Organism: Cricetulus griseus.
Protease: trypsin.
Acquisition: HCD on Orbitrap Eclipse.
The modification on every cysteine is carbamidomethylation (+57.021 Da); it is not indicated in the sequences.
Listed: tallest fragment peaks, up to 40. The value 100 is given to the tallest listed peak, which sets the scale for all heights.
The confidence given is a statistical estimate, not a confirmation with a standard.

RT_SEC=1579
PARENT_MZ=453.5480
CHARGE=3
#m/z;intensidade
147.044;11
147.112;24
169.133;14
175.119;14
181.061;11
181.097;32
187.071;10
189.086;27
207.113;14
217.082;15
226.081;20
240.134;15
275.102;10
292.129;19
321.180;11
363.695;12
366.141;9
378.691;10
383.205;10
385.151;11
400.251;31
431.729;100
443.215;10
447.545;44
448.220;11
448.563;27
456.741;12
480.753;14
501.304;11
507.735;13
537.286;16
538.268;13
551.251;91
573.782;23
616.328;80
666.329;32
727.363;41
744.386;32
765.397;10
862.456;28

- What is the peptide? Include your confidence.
  EKSEEDRYFR (prob. 99%)

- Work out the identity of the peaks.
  {"175.119": "y1", "240.134": "b2-H2O", "321.180": "y4^2", "378.691": "y5^2", "443.215": "y6^2", "447.545": "p-H2O^3", "507.735": "y7^2", "551.251": "y8^2"}